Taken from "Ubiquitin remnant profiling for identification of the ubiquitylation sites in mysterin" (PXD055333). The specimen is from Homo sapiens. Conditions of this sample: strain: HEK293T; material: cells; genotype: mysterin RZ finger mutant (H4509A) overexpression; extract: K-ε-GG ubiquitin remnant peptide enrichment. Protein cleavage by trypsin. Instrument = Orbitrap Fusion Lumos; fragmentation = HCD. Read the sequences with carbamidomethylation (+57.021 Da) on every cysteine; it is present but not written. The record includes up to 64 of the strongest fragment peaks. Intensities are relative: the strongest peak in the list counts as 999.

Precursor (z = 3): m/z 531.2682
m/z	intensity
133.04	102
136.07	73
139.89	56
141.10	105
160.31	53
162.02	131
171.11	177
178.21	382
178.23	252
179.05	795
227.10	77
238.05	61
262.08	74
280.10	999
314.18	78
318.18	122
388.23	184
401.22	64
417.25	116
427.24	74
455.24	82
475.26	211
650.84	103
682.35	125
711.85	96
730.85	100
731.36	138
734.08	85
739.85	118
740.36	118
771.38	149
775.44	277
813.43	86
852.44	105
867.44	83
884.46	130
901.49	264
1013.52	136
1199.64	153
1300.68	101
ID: LGFLHSGTAK(gg)SVTC (99%)
Mods: a diglycine remnant of ubiquitin on K10
Formula: C68H110N20O22S
Calculated monoisotopic mass: 1590.7824 Da
Intensity explained: 42%
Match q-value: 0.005
Protein's organism: Homo sapiens
Measured neutral mass: 1590.783 Da
Termini: one end was not made by the enzyme
Order not shown by the fragments: L4-T8, K10-V12
Identified fragments: {"imm. C(cam)": 133.04, "b2": 171.11, "y1": 179.05, "y2-18": 262.08, "y2": 280.10, "b3": 318.18, "internal GFLH": 455.24, "y13-18^2": 730.85, "y13^2": 739.85, "b8": 813.43, "b9": 884.46}